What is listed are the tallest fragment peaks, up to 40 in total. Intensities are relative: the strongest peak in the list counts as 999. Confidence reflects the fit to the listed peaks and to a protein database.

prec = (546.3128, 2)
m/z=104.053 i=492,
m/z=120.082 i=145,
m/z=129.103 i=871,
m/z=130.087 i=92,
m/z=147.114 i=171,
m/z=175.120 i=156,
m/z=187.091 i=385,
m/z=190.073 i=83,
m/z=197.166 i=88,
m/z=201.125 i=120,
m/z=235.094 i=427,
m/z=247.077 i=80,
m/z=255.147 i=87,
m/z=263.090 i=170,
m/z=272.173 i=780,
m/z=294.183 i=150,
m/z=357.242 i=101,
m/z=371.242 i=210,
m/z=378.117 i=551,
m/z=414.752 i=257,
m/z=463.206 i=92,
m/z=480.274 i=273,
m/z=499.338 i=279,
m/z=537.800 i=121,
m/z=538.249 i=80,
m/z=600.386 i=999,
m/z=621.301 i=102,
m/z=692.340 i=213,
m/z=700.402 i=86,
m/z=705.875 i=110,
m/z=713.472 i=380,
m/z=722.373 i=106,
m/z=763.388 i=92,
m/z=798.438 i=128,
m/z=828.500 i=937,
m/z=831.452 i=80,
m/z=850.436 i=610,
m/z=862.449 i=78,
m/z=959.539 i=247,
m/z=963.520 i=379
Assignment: KLGAAIDEFK
Confidence: very high
Theoretical neutral mass: 1090.6023 Da
Bonds covered: 6 of 9
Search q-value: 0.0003
Observed mass: 1090.611 Da
Residues whose order the peaks leave open: G3-A4, A5-I6, D7-E8
Peak labels: y1 = 147.114 | y2 = 294.183 | y4 = 538.249 | y6 = 722.373 | y8 = 850.436 | y9 = 963.520 | b8 = 798.438 | y1-H2O = 129.103 | y1-NH3 = 130.087 | p-NH3^2 = 537.800 | immonium F = 120.082

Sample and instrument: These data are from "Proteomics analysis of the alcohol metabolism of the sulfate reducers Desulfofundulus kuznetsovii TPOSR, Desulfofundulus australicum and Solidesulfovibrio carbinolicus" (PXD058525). Sample details: material: cells; genotype: wild type; treatment: electron donor: methanol; dose: 20 mM; medium: sulfate basal medium with cobalt and vitamin B12; time: mid-exponential phase. The enzyme used for digestion was trypsin. Peptides were fragmented with HCD and the spectra were recorded on Orbitrap Exploris 480.